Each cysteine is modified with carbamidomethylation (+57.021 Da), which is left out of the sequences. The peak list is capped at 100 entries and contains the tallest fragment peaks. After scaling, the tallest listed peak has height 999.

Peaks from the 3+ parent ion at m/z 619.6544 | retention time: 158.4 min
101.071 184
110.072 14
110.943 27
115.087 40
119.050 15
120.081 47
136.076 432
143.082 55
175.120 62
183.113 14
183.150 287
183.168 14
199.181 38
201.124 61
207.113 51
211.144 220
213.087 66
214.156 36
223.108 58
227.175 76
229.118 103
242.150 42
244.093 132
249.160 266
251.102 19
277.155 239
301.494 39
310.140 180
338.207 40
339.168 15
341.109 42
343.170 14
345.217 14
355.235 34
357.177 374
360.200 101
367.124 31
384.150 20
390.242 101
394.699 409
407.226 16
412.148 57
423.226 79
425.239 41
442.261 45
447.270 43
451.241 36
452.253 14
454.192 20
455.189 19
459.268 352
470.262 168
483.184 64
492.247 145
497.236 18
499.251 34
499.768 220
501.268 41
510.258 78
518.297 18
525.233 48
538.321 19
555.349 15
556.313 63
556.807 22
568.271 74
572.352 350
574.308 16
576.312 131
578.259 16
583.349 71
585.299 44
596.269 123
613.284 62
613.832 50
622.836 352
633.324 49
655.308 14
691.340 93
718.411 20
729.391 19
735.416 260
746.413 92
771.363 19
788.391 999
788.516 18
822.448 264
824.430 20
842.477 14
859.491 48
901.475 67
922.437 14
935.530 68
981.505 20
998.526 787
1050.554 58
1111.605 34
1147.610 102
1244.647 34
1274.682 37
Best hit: AANN(deam)GALPPDLSYIVNAR
Assignment confidence: 0.60
Also possible: AAN(deam)NGALPPDLSYIVNAR (confidence 0.35)
Fragment annotation, taking the likeliest candidate:
y1	175.120
y3	360.200
y4	459.268
y5	572.352
y6	735.416
y7	822.448
y8	935.530
y9	1050.554
y10	1147.610
y10 2+	574.308
y11 2+	622.836
b2	143.082
b10	922.437
y3-NH3	343.170
y11-H2O 2+	613.832
b5-NH3	412.148
b6-NH3	483.184
b7-NH3	596.269
a2	115.087
int. GAL	242.150
int. N(deam)GA	244.093
int. PPD	310.140
int. N(deam)GAL	357.177
int. LPPD	423.226
int. PPDLS	510.258
imm. Y	136.076

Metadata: The sample: organism: Gallus gallus; fraction: high-pH fraction 7. The peptides result from digestion with trypsin. Instrument and fragmentation method: Q Exactive, HCD.